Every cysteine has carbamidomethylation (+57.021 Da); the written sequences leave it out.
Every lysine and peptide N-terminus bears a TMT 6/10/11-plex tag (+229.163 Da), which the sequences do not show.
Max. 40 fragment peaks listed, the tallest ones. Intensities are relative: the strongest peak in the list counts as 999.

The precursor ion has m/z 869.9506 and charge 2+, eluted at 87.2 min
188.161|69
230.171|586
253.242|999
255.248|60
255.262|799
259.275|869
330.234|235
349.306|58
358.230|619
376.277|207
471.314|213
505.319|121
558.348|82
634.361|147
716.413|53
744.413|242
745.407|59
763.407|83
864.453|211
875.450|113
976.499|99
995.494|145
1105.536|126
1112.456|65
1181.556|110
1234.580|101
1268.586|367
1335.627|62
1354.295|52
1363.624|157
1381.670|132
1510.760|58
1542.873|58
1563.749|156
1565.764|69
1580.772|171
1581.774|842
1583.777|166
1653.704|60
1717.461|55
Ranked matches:
  QISGEMTEEEK - 0.99
Mods: only the fixed ones; Elemental formula: C67[13C]8H125N15[15N]2O27S; Share of listed intensity explained: 47%; Bond coverage: 9 of 10; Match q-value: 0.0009; Source protein: Cilia- and flagella-associated protein 45 (MGAL_10B036346, A0A8B6EZW6); Position in protein: 226-236; Protein's organism: Mytilus galloprovincialis; Measured neutral mass: 1737.887 Da; Residues whose order the peaks leave open: G4-E5
Fragment assignments:
| m/z | ion |
|---|---|
| 376.277 | y1 |
| 505.319 | y2 |
| 634.361 | y3 |
| 763.407 | y4 |
| 864.453 | y5 |
| 995.494 | y6 |
| 1181.556 | y8 |
| 1268.586 | y9 |
| 1381.670 | y10 |
| 358.230 | b1 |
| 471.314 | b2 |
| 558.348 | b3 |
| 744.413 | b5 |
| 875.450 | b6 |
| 976.499 | b7 |
| 1105.536 | b8 |
| 1234.580 | b9 |
| 1363.624 | b10 |
| 330.234 | a1 |
| 716.413 | a5 |
| 1335.627 | a10 |
| 230.171 | cleaved tag |

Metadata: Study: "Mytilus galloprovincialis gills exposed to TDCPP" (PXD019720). In terms of species, the sample is from Mytilus galloprovincialis. Experimental condition: run type: fraction series; material: gills; mixed conditions: control, solvent control (acetone) and TDCPP 10 µg/L at 7 and 28 days; extract: high pH reversed-phase peptide fraction; fraction: fraction 1. Protein digestion was performed with trypsin. These spectra were measured on LTQ Orbitrap Elite.